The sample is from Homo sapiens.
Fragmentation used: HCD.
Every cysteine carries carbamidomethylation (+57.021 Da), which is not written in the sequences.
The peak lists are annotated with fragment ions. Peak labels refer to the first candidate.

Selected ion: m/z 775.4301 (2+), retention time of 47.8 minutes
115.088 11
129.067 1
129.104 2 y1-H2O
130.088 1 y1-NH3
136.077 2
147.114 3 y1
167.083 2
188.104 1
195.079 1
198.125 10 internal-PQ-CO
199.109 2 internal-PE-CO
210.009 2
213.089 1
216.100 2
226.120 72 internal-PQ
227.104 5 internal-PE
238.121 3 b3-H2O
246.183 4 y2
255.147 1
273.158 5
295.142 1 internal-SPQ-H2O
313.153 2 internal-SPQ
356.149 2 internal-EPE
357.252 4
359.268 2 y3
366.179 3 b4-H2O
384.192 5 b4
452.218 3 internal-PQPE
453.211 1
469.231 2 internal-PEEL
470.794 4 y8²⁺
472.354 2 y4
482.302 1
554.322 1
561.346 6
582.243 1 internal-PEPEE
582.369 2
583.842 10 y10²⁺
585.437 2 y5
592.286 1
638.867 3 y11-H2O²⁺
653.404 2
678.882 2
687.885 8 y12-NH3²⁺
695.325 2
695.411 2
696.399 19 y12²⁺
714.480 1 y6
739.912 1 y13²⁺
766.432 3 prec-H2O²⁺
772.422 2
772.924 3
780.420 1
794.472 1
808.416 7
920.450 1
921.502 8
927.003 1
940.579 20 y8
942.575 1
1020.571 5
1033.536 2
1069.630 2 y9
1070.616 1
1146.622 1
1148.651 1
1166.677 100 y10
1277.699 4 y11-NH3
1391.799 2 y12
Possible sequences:
  ASPQPEPEELLIVK	confident, 99%
Chemical formula: C70H116N16O23 | Monoisotopic mass: 1548.8399 Da | Error: +3.7 ppm | Source protein: Zinc finger and SCAN domain-containing protein 20 (ZSCAN20, P17040) | Protein positions: 11-24 | Protein's organism: Homo sapiens | Observed mass: 1548.846 Da